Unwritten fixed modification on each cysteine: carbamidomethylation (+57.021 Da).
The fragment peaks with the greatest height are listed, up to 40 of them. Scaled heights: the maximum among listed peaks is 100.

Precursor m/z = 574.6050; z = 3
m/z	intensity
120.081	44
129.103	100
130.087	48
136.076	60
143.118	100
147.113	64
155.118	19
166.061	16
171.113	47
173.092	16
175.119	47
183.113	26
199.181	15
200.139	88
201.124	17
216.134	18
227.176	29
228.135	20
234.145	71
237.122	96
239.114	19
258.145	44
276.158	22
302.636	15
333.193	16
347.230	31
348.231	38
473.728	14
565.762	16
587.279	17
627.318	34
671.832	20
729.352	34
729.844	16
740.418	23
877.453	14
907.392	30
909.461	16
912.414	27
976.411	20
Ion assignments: 147.113 -> y1 +K; 234.145 -> y2 +S; 671.832 -> y12++; 729.352 -> y13++ +D; 129.103 -> y1-H2O; 130.087 -> y1-NH3; 216.134 -> y2-H2O; 237.122 -> a2; 136.076 -> imm(Y)
Best candidate: TYDSLDRPPNEEASK (very likely)
Modified residues: none; Formula: C72H112N20O29; Precursor error: +1.6 ppm; Share of listed intensity explained: 36%; Protein match: Cytochrome B561 (EmuJ_000915000, A0A068YDZ1); Residues: 35-49; Neutral mass: 1720.793 Da

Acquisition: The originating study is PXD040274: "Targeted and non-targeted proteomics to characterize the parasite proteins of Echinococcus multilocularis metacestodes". The sample under study is from Echinococcus multilocularis. Experimental condition: material: metacestode vesicle tissue; method: nanoLC C18, Q Exactive, data-dependent label-free. Proteins were proteolysed with trypsin. Fragmentation = HCD.